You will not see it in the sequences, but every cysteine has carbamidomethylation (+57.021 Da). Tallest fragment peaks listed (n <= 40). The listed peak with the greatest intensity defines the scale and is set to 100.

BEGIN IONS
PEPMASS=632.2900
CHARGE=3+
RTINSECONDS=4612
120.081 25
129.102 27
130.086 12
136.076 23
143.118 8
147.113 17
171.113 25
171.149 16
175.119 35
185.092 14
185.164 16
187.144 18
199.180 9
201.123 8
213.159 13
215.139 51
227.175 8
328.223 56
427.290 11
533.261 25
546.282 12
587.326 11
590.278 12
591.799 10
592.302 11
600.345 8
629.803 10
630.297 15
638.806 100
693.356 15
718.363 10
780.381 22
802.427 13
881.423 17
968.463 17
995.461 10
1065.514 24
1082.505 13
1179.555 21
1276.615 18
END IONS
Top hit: LGGSTSDPPSSQSFSFHR selected as M+1 (probable)
Modified residues: none | Formula: C81H120N24O29 | Calculated mass: 1892.8653 Da | Cleavages seen: 9 of 17 | From protein: Beta-1-syntrophin (SNTB1, Q13884) | Neutral mass: 1893.848 Da (M+1 peak) | Order not shown by the fragments: L1-G2, G3-D7, S11-Q12, S15-H17
Peak labels: 175.119 is y1; 546.282 is y4; 693.356 is y5; 780.381 is y6; 995.461 is y8; 1082.505 is y9; 1179.555 is y10; 590.278 is y10^2; 1276.615 is y11; 638.806 is y11^2; 171.113 is b2; 629.803 is y11-H2O^2; 630.297 is y11-NH3^2; 143.118 is a2; 185.092 is int. PS; 120.081 is immonium F

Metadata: Organism: Homo sapiens. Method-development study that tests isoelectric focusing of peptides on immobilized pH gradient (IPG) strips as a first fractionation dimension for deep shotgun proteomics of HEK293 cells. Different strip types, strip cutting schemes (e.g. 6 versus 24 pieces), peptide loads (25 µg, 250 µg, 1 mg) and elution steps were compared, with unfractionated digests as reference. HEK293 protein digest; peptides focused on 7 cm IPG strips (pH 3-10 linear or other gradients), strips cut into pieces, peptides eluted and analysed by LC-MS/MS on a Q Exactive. Sample details: run type: fraction series; strain: HEK293; material: cells; dose: 250 µg peptide; fraction: 06. Proteins were cut into peptides with trypsin. Fragmentation was carried out by HCD.